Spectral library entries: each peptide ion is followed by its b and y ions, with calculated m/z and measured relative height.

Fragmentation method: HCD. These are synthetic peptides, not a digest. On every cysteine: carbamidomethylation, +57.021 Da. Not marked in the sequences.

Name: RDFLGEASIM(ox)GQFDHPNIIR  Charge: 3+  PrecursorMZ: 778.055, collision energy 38
175.1190 (282) = y1+
272.1353 (69) = b2+
288.2030 (70) = y2+
306.6950 (22) = y5++
359.6796 (13) = b6++
375.2245 (97) = y6++
395.1981 (15) = b7++
401.2871 (45) = y3+
419.2037 (46) = b3+
432.7379 (12) = y7++
438.7141 (21) = b8++
506.2722 (14) = y8++
515.3300 (70) = y4+
532.2878 (106) = b4+
589.3093 (136) = b5+
598.8122 (14) = y10++
612.3828 (999) = y5+
672.3299 (13) = y11++
718.3519 (388) = b6+
749.4417 (786) = y6+
789.3890 (192) = b7+
864.4686 (150) = y7+
876.4210 (407) = b8+
989.5051 (189) = b9+
1011.5370 (175) = y8+
1139.5956 (39) = y9+
1196.6171 (148) = y10+

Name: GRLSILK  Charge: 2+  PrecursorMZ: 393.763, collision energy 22
147.1128 (486) = y1+
214.1299 (17) = b2+
260.1969 (150) = y2+
264.1686 (5) = b5++
320.7107 (13) = b6++
327.2139 (4) = b3+
373.2809 (9) = y3+
414.2459 (51) = b4+
460.3130 (15) = y4+
527.3300 (638) = b5+
640.4141 (999) = b6+

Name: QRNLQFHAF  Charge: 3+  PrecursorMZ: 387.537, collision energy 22
166.0863 (999) = y1+
237.1234 (78) = y2+
256.6506 (161) = b4++
320.6799 (90) = b5++
374.1823 (148) = y3+
399.2099 (361) = b3+
462.7436 (129) = b7++
498.2621 (131) = b8++
512.2939 (478) = b4+
521.2507 (604) = y4+
649.3093 (190) = y5+